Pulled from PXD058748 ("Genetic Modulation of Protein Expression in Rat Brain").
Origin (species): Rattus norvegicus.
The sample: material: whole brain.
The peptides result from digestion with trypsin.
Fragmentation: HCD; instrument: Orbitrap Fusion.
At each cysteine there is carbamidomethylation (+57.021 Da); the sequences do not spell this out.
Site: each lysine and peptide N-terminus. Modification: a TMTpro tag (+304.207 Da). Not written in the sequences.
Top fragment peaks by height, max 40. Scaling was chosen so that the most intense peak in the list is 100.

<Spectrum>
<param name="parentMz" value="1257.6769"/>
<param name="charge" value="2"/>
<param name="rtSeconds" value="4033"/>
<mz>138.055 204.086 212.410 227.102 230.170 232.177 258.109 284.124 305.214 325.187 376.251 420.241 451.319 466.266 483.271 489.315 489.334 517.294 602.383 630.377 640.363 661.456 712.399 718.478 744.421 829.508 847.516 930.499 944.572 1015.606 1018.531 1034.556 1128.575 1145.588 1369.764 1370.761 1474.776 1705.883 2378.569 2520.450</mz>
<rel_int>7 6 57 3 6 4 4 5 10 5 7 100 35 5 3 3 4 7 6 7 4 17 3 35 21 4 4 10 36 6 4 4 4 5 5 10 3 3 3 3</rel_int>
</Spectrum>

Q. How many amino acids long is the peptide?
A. The peptide has 18 residues.

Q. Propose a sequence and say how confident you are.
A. DPLNWSQPGEAAPEGPLK
Probability: 99%
Other contenders: none

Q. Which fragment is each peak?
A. 420.241 b1+, 944.572 y6+, 451.319 y1+, 718.478 y4+, 744.421 b4+, 661.456 y3+, 305.214 whole tag, 930.499 b5+, 630.377 b3+, 517.294 b2+, 602.383 a3+, 1015.606 y7+, 1369.764 y11+, 325.187 int PLN, 1145.588 b7+, 284.124 int PGE, 829.508 y5-H2O+, 847.516 y5+, 258.109 int GEA, 227.102 int PE